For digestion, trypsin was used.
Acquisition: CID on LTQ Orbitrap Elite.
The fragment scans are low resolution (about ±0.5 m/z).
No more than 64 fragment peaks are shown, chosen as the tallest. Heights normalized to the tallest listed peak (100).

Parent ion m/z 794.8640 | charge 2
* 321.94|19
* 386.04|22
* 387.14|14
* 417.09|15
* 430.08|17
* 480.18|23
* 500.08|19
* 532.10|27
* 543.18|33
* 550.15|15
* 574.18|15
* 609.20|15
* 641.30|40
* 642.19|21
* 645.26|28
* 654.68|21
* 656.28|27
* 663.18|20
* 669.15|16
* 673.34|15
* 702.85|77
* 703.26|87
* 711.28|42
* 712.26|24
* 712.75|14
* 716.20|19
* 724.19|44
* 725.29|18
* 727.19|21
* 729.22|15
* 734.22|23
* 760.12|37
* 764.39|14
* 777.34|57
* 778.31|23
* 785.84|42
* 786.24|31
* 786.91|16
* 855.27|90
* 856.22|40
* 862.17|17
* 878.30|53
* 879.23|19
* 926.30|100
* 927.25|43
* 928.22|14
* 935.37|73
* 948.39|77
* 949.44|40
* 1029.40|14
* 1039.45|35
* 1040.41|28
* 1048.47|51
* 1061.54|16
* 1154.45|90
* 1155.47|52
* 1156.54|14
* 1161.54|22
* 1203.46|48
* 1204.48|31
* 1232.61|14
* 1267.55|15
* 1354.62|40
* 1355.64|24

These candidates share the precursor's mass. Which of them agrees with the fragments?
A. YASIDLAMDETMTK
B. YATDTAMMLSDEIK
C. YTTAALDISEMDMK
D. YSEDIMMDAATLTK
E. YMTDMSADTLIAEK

A.

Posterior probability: 99%
What each peak is: 321.94 b(3) | 417.09 b(4)-H2O | 480.18 y(4) | 532.10 b(5)-H2O | 550.15 b(5) | 609.20 y(5) | 645.26 b(6)-H2O | 663.18 b(6) | 724.19 y(6) | 725.29 y(6) M+1 | 734.22 b(7) | 785.84 precursor-H2O²⁺ | 855.27 y(7) | 856.22 y(7) M+1 | 926.30 y(8) | 927.25 y(8) M+1 | 1039.45 y(9) | 1040.41 y(9) M+1 | 1154.45 y(10) | 1155.47 y(10) M+1 | 1267.55 y(11) | 1354.62 y(12) | 1355.64 y(12) M+1